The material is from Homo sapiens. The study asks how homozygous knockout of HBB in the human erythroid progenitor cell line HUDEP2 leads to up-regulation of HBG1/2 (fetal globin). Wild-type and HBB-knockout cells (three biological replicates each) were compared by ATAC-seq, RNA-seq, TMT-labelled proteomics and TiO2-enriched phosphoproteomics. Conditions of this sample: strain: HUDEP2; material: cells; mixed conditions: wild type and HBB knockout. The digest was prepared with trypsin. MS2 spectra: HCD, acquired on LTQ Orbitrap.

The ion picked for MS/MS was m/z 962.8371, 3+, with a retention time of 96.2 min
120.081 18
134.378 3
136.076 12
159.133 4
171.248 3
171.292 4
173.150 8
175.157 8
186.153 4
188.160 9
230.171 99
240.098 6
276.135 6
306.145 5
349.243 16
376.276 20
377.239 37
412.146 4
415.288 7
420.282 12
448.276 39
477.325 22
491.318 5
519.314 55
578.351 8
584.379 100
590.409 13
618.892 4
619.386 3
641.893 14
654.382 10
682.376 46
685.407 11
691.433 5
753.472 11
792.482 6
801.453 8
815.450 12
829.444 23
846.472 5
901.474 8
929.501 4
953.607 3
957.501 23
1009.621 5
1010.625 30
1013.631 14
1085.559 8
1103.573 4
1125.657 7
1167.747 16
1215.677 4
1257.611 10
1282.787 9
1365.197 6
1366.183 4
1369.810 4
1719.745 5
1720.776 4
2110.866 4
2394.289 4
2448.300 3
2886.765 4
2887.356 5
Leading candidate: [TMT6plex]-FAAYFQQGDMESN[Deamidated]GK[TMT6plex]YITK[TMT6plex], near certain, 99%
Precursor error: +0.6 ppm
Share of listed intensity explained: 80%
Precursor neutral mass: 2885.489 Da
Stretches of unproven order: G8-D9, M10-E11, G14-K15
Peak annotations: y(1)+ (376.276), y(2)+ (477.325), y(3)+ (590.409), y(4)+ (753.472), y(6)+ (1167.747), y(6)++ (584.379), y(7)+ (1282.787), y(7)++ (641.893), y(8)+ (1369.810), y(8)++ (685.407), y(10)++ (815.450), y(12)++ (901.474), b(1)+ (377.239), b(2)+ (448.276), b(3)+ (519.314), b(4)+ (682.376), b(5)+ (829.444), b(6)+ (957.501), b(7)+ (1085.559), b(9)+ (1257.611), b(13)+ (1719.745), a(1)+ (349.243), a(2)+ (420.282), a(3)+ (491.318), a(4)+ (654.382), a(5)+ (801.453), internal-FQ (276.135), internal-AAY (306.145), internal-GK[TMT6plex] (415.288), internal-GK[TMT6plex]Y (578.351), internal-GK[TMT6plex]YI (691.433), imm. F (120.081), imm. Y (136.076), cleaved tag (230.171)